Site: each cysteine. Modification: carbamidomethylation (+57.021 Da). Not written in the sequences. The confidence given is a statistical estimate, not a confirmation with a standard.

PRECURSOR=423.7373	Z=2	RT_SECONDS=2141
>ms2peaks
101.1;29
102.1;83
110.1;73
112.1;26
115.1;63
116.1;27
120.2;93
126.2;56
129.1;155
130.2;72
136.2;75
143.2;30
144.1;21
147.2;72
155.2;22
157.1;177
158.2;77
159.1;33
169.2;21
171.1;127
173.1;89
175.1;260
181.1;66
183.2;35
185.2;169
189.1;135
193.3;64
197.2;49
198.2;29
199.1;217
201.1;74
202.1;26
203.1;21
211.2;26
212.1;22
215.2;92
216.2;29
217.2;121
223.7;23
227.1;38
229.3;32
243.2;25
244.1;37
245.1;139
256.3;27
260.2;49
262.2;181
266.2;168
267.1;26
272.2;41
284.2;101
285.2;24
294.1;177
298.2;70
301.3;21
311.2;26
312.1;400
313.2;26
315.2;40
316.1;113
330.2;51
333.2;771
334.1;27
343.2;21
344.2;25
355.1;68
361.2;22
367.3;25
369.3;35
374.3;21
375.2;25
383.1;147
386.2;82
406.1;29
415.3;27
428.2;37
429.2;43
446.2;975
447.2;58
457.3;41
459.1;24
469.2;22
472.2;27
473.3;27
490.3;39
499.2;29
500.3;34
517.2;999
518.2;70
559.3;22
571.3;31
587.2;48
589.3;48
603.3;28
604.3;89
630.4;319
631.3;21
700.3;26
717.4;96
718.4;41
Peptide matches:
  ESLALASR (prob. 99%)
Modifications: none | Monoisotopic mass: 845.4607 Da | Precursor mass error: -0.7 ppm | Explained intensity: 60% | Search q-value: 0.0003 | Species: Salmonella phage | Order not fixed by the main ion series: none
Annotation:
- 175.1: y1
- 262.2: y2
- 333.2: y3
- 446.2: y4
- 517.2: y5
- 630.4: y6
- 717.4: y7
- 217.2: b2
- 330.2: b3
- 157.1: y1-H2O
- 244.1: y2-H2O
- 245.1: y2-NH3
- 428.2: y4-H2O
- 429.2: y4-NH3
- 499.2: y5-H2O
- 500.3: y5-NH3
- 199.1: b2-H2O
- 312.1: b3-H2O
- 383.1: b4-H2O
- 102.1: a1
- 189.1: a2
- 316.1: y3-NH3 or y6++
- 447.2: y4 M+1
- 518.2: y5 M+1
- 631.3: y6 M+1
- 718.4: y7 M+1

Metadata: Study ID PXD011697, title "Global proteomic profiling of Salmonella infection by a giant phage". The sample was taken from Salmonella phage SPN3US. Recorded for this sample: material: cells; medium: M9CA medium with glucose. Proteins were proteolysed with trypsin. Instrument = Orbitrap Fusion Lumos. Fragment m/z values are accurate only to about 0.5.